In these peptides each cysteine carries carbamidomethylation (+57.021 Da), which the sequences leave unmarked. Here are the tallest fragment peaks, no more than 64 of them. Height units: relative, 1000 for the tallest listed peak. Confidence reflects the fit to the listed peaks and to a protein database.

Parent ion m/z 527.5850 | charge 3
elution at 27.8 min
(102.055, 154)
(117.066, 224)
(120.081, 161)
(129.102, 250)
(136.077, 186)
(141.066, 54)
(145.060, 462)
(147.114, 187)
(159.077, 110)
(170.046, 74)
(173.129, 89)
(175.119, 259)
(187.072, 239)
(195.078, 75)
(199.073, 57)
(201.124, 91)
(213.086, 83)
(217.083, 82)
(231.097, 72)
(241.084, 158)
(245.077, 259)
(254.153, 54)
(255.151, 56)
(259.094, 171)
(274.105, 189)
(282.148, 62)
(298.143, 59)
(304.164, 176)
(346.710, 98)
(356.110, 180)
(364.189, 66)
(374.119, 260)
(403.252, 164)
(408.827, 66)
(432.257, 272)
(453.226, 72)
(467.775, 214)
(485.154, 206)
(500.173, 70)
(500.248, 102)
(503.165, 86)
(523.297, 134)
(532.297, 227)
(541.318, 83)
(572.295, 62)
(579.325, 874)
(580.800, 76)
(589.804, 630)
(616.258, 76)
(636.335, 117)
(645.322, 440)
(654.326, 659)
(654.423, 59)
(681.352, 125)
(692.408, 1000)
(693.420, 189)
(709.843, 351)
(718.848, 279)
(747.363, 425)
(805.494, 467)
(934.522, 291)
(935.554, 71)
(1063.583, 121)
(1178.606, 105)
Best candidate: SGEEDEEILFKER (prob. 99%)
Theoretical neutral mass: 1579.7366 Da | Error: -2.2 ppm | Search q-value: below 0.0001 | Protein: E3 SUMO-protein ligase RanBP2 (RANBP2, P49792) | Precursor neutral mass: 1579.733 Da | Residues whose order the peaks leave open: none
Labelled peaks: imm. E = 102.055, a2 = 117.066, imm. F = 120.081, b2 = 145.060, internal-GE-CO = 159.077, y1 = 175.119, internal-GE = 187.072, internal-ED-CO = 217.083, internal-EE-CO = 231.097, internal-EE-H2O = 241.084, internal-ED = 245.077, internal-EE = 259.094, b3 = 274.105, y2 = 304.164, y5²⁺ = 346.710, internal-EED-H2O = 356.110, internal-EED = 374.119, y6²⁺ = 403.252, y3 = 432.257, y7²⁺ = 467.775, internal-EEDE = 503.165, y8-H2O²⁺ = 523.297, y8²⁺ = 532.297, y4 = 579.325, y9-H2O²⁺ = 580.800, y9²⁺ = 589.804, y10-H2O²⁺ = 645.322, y10²⁺ = 654.326, y5 = 692.408, y11-H2O²⁺ = 709.843, y11²⁺ = 718.848, y12²⁺ = 747.363, y6 = 805.494, y7 = 934.522, y8 = 1063.583, y9 = 1178.606

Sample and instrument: This one is from Homo sapiens. Sample conditions: strain: HEK293T; material: cell lysate immunoprecipitate; genotype: Flag-DCLK1 overexpression; extract: co-immunoprecipitation. Digestion of the proteins employed trypsin. Recorded with HCD fragmentation (instrument: Q Exactive Plus).